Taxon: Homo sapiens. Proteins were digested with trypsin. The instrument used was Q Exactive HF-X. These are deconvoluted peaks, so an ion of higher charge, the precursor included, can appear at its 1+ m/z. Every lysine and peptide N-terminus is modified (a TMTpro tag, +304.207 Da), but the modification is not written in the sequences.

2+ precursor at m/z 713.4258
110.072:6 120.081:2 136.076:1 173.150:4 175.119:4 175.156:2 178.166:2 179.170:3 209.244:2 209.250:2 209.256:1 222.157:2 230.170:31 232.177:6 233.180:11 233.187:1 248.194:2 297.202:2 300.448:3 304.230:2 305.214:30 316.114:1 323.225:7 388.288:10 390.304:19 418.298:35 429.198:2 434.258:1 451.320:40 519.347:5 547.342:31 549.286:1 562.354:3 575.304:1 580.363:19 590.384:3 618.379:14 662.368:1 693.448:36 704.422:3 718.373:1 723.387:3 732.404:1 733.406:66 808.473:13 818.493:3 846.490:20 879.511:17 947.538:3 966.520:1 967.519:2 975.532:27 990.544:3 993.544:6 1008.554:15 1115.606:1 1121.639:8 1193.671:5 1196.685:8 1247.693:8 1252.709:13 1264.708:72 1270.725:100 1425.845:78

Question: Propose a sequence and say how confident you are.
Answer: LEADLEK (confidence 90%); or IEADIEK (confidence 10%)
I/L variants: identical fragment masses.

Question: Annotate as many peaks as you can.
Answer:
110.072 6 ?
120.081 2 ?
136.076 1 ?
173.150 4 ?
175.119 4 ?
175.156 2 ?
178.166 2 ?
179.170 3 ?
209.244 2 ?
209.250 2 ?
209.256 1 ?
222.157 2 ?
230.170 31 ?
232.177 6 ?
233.180 11 ?
233.187 1 ?
248.194 2 ?
297.202 2 ?
300.448 3 ?
304.230 2 ?
305.214 30 whole tag
316.114 1 int(EAD)
323.225 7 ?
388.288 10 ?
390.304 19 a1
418.298 35 b1
429.198 2 int(EADL)
434.258 1 ?
451.320 40 y1
519.347 5 a2
547.342 31 b2
549.286 1 ?
562.354 3 y2-H2O
575.304 1 ?
580.363 19 y2
590.384 3 a3
618.379 14 b3
662.368 1 ?
693.448 36 y3
704.422 3 parent-H2O²⁺
718.373 1 ?
723.387 3 ?
732.404 1 ?
733.406 66 b4
808.473 13 y4
818.493 3 a5
846.490 20 b5
879.511 17 y5
947.538 3 a6
966.520 1 ?
967.519 2 ?
975.532 27 b6
990.544 3 y6-H2O
993.544 6 ?
1008.554 15 y6
1115.606 1 ?
1121.639 8 ?
1193.671 5 ?
1196.685 8 ?
1247.693 8 ?
1252.709 13 ?
1264.708 72 ?
1270.725 100 ?
1425.845 78 parent